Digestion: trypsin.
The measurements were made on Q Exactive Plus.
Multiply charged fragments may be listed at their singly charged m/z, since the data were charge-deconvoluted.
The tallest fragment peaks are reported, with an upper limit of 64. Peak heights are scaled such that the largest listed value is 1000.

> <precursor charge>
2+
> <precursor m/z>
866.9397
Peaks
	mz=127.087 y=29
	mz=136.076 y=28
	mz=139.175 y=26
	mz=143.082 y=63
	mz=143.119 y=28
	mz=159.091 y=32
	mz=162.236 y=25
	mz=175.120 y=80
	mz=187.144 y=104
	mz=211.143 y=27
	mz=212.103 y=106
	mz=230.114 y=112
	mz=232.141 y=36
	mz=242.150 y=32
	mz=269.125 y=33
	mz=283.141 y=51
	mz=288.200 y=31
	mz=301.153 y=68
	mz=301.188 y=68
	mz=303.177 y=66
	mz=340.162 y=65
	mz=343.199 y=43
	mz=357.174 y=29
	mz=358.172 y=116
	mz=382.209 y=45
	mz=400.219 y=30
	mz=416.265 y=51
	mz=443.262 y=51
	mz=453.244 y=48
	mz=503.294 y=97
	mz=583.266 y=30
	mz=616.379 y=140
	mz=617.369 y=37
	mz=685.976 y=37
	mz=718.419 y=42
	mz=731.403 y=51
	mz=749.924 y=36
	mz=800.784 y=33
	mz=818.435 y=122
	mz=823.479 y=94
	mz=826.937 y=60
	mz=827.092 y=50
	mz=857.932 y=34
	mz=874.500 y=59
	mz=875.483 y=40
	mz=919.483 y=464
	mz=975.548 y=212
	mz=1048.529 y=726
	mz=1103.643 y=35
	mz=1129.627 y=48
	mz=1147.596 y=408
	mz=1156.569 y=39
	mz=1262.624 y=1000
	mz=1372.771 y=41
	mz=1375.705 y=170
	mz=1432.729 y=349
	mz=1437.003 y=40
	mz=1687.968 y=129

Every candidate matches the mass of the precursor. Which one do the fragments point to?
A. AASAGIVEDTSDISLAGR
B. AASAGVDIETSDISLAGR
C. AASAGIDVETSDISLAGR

Option C.

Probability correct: 99%
Interpreted peaks: 175.12 y1; 232.14 y2; 303.18 y3; 416.27 y4; 503.29 y5; 616.38 y6; 731.40 y7; 818.44 y8; 919.48 y9; 1048.53 y10; 1147.60 y11; 1262.62 y12; 1375.71 y13; 1432.73 y14; 143.08 b2; 230.11 b3; 301.15 b4; 358.17 b5; 212.10 b3-18; 283.14 b4-18; 340.16 b5-18; 453.24 b6-18; 857.93 precursor-18^2+; 242.15 internal-AGI; 357.17 internal-AGID